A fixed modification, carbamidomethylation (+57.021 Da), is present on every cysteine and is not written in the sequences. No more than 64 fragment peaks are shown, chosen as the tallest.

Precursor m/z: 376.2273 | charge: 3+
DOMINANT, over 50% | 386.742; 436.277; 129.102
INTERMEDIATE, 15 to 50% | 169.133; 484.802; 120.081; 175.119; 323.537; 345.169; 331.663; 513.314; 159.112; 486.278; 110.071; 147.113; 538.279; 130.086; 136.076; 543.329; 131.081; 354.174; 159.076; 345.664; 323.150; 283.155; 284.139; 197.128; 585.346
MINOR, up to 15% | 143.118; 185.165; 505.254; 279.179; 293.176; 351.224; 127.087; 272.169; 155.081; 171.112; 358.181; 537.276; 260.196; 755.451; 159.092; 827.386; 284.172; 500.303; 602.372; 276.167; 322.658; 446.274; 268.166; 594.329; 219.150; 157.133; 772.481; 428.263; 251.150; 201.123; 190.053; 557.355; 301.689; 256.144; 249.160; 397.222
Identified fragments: 131.081 (a2); 159.076 (b2); 175.119 (y1); 268.166 (internal PVA); 293.176 (y5-NH3(2+)); 301.689 (y5(2+)); 323.537 (y9(3+)); 351.224 (y6(2+)); 386.742 (y7(2+)); 428.263 (internal ASLR); 436.277 (y8(2+)); 484.802 (y9(2+)); 513.314 (y10(2+)); 585.346 (y5-NH3); 602.372 (y5); 755.451 (y7-NH3); 772.481 (y7)
Candidate: TGPVAVASLRR
Probability: 0.99
Modified residues: none
Calculated monoisotopic mass: 1125.6618 Da
Precursor error: -1.6 ppm
Intensity explained: 37%
Observed mass: 1125.660 Da
Order taken from the database: A7-R10

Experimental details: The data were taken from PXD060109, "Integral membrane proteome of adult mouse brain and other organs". Species of origin: Mus musculus. The sample was digested using trypsin.